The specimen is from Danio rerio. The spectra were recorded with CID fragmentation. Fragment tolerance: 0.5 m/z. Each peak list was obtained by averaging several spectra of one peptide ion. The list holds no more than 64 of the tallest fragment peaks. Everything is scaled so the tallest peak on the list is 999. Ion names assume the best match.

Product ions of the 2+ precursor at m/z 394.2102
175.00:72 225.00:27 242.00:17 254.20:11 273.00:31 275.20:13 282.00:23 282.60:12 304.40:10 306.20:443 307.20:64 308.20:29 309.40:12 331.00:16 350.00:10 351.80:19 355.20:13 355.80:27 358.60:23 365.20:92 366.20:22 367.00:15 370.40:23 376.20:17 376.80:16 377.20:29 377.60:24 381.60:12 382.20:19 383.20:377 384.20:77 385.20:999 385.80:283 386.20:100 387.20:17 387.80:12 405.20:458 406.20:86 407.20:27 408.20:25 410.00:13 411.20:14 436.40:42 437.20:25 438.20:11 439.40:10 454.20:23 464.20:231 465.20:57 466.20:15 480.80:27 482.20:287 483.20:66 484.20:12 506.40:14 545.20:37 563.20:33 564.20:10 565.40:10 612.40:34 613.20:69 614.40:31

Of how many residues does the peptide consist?
It has 7 residues.

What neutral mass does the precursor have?
786.406 Da, calculated as (m/z − 1.00728) × 2.

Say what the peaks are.
175.00: y1
225.00: b2
306.20: y2
365.20: b4-H2O
366.20: b4-H2O 13C
383.20: b4
384.20: b4 13C
385.20: parent-H2O 2+
405.20: y3
406.20: y3 13C
454.20: a5
464.20: b5-H2O
465.20: b5-H2O 13C
482.20: b5
483.20: b5 13C
545.20: y5-H2O
563.20: y5
564.20: y5 13C
613.20: b6

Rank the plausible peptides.
E[Glu->pyro-Glu]LGTVMR (strong)

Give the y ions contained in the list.
y1, y2, y3 and y5.

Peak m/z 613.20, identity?
The peak at m/z 613.20 comes from b6, that is, the first 6 residues (ELGTVM), charge 1+.